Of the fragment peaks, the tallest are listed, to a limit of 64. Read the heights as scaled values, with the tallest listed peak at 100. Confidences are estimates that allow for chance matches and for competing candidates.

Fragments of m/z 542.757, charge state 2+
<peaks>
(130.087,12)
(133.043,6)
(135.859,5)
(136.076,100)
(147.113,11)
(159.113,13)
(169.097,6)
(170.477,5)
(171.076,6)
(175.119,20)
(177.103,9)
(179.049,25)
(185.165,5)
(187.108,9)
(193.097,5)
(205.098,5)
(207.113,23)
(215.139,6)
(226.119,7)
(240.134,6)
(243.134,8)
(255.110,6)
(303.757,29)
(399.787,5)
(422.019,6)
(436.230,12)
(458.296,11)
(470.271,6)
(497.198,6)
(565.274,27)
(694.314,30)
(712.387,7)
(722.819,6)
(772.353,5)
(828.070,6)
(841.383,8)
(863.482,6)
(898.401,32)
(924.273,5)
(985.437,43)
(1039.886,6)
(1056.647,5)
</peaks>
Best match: VSGFEEFNR
Conf.: 99%
Formula: C48H69N13O16 | Calculated mass: 1083.4985 Da | Explained intensity: 37% | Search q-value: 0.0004 | Source protein: Thioredoxin domain-containing protein 17 (TXNDC17, A0A9L0RY71) | Location: 9-17
Ion assignments: 159.11 -> a_2, 169.10 -> b_2-H2O, 175.12 -> y_1, 187.11 -> b_2, 226.12 -> b_3-H2O, 436.23 -> y_3, 565.27 -> y_4, 694.31 -> y_5, 841.38 -> y_6, 898.40 -> y_7, 985.44 -> y_8

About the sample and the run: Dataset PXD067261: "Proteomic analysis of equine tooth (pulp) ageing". Source species: Equus caballus. Sample details: material: dental pulp of cheek tooth; extract: guanidine hydrochloride extract. Protease used: trypsin. The instrument used was Q Exactive HF.